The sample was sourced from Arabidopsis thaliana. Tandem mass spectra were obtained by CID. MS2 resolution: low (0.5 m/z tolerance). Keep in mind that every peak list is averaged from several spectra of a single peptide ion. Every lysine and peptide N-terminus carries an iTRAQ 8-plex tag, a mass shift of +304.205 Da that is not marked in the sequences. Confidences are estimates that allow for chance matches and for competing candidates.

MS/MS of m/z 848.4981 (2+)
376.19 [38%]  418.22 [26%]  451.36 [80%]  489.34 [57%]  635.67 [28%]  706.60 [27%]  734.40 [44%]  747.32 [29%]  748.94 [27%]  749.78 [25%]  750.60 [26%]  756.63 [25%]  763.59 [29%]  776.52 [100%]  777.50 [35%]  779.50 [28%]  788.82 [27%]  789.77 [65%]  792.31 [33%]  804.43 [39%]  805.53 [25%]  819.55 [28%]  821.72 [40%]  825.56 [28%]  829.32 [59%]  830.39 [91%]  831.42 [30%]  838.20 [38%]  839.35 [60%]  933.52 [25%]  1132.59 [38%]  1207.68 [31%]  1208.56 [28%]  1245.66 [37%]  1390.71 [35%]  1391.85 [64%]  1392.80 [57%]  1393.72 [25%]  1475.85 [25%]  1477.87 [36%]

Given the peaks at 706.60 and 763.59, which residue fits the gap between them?
That is a gap of 56.99, so it matches glycine (G) (residue mass 57.02).

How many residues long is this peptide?
A total of 10 residues.

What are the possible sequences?
- AIWEEGAAIK [confident]

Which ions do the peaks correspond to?
- 451.36: y1
- 706.60: y4
- 763.59: y5
- 1207.68: y8
- 376.19: b1
- 489.34: b2
- 804.43: b4
- 933.52: b5
- 1132.59: b8
- 1245.66: b9
- 839.35: parent-H2O²⁺
- 805.53: b4 13C
- 1208.56: y8 13C

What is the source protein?
5-oxoprolinase 1 (OXP1, Q9FIZ7), residues 873 to 882.

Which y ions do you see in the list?
y1, y4, y5 and y8.